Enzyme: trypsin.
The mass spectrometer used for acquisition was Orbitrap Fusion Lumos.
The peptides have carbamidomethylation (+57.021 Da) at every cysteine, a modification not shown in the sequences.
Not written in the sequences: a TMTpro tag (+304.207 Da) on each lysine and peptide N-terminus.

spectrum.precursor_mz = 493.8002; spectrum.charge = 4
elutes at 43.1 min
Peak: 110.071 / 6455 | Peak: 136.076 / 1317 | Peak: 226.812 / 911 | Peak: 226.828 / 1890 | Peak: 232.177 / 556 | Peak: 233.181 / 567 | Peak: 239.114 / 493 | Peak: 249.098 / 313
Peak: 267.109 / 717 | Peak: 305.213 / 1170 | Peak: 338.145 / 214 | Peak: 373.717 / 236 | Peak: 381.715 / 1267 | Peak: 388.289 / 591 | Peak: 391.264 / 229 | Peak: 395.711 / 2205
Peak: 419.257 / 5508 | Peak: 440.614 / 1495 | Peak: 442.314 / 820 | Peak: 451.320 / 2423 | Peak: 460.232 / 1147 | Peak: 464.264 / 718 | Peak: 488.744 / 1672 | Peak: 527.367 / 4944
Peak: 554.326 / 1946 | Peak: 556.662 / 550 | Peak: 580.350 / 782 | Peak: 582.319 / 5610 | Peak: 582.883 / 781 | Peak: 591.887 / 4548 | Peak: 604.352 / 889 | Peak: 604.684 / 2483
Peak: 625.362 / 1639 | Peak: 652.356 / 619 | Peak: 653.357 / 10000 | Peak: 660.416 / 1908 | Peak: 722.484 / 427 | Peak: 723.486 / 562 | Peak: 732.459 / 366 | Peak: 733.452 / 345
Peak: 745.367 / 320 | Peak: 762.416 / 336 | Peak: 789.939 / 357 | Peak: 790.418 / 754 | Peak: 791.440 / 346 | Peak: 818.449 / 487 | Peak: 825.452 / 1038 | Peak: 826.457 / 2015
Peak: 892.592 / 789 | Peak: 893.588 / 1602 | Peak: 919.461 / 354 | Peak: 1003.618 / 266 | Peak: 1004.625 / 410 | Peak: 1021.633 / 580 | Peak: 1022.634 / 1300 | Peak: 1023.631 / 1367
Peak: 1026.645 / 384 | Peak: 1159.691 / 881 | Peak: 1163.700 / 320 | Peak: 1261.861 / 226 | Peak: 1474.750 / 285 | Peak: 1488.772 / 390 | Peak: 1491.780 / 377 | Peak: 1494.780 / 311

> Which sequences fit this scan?
NYAHEGLKK
Assignment confidence: 0.99

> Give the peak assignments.
imm. H 110.071, imm. Y 136.076, int. HE-CO 239.114, int. HE-H2O 249.098, int. HE 267.109, tag ion 305.213, int. AHE 338.145, a1 391.264, b4++ 395.711, b1 419.257, y6+++ 440.614, y2++ 442.314, y1 451.320, b5++ 460.232, b6++ 488.744, y4++ 527.367, a2 554.326, b2 582.319, y5-H2O++ 582.883, y5++ 591.887, a3 625.362, b3 653.357, y6++ 660.416, int. EGLK 732.459, a4 762.416, b4 790.418, b5 919.461

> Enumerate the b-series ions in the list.
b1, b2, b3, b4, b5 and b6.